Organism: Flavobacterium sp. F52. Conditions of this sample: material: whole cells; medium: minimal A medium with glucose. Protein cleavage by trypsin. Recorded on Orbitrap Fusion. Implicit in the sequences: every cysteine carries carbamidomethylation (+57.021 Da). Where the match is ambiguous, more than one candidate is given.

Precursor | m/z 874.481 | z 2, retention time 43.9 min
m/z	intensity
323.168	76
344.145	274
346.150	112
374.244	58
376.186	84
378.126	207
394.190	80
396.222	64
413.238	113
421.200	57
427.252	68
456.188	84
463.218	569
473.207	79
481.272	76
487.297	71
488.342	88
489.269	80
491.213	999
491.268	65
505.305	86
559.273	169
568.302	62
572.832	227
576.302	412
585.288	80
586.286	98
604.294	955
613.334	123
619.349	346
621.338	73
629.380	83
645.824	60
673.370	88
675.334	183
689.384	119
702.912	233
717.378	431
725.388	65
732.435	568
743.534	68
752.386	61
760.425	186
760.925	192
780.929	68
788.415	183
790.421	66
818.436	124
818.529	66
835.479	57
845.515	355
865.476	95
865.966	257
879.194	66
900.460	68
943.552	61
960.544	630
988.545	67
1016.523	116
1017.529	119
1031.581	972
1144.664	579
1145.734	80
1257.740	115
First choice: LDDFLLADILNTTKR (firm, 99%)
PTMs: none; Elemental formula: C78H130N20O25; Calculated mass: 1746.9516 Da; Cleavages seen: 10 of 14; Neutral mass: 1746.947 Da
Ion assignments:
505.31 y4
619.35 y5
732.44 y6
845.52 y7
960.54 y8
1031.58 y9
1144.66 y10
572.83 y10 2+
1257.74 y11
629.38 y11 2+
702.91 y12 2+
760.43 y13 2+
344.15 b3
491.21 b4
604.29 b5
717.38 b6
788.42 b7
1016.52 b9
487.30 y4-H2O
473.21 b4-H2O
586.29 b5-H2O
463.22 a4
576.30 a5
689.38 a6
865.48 prec-H2O 2+
865.97 prec-NH3 2+
374.24 int FLL
376.19 int DFL
378.13 int DDF
413.24 int LLAD
489.27 int DFLL
760.93 y13 2+ isotope
1017.53 b9 isotope